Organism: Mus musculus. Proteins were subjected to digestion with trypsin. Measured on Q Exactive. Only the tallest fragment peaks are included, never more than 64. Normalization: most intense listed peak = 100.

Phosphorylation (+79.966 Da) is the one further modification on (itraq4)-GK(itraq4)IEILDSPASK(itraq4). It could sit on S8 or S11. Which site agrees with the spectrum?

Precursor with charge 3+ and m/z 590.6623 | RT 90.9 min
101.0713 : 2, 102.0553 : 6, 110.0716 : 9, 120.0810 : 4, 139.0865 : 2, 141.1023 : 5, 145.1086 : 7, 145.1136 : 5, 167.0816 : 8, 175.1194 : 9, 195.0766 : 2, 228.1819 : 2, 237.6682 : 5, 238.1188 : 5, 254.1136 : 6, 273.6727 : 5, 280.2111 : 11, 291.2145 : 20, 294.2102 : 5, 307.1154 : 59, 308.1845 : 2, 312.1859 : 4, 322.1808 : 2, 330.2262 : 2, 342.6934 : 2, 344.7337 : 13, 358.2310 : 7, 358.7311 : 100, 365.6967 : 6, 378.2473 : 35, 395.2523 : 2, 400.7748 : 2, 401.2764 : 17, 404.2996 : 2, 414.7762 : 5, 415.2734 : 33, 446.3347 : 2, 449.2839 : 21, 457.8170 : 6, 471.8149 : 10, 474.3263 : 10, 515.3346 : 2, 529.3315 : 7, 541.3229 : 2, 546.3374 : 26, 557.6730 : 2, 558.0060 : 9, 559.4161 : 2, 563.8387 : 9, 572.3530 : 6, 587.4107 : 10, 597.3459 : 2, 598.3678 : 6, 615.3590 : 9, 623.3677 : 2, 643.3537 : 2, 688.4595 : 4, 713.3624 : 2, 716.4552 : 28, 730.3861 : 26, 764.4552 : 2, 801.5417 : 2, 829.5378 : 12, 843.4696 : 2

The location is S8: (itraq4)-GK(itraq4)IEILDS(ph)PASK(itraq4). Placement on S8 fits y_2 at 378.2473, y_3 at 449.2839 and y_4 at 546.3374; placement on S11 does not.

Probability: 99%
Explained peaks:
b_4 2+ 358.73
y_2 378.25
b_5 2+ 415.27
b_4 716.46
y_6-H3PO4 730.39
y_4 546.34
y_3 449.28
y_1 291.21
b_5 829.54
b_3 587.41
b_6 2+ 471.81
b_2 474.33
precursor-H3PO4 3+ 558.01
b_8-H3PO4 2+ 563.84
y_5-H3PO4 615.36
intact tag 145.11
b_7 2+ 529.33
immonium E 102.06
y_6-H3PO4 2+ 365.70
y_4 2+ 273.67
b_3 2+ 294.21
b_2 2+ 237.67
a_4 688.46
y_5-H3PO4 2+ 308.18
a_3 559.42
y_7-H3PO4 843.47
a_5 801.54
K(itraq4)IE internal 515.33
a_2 446.33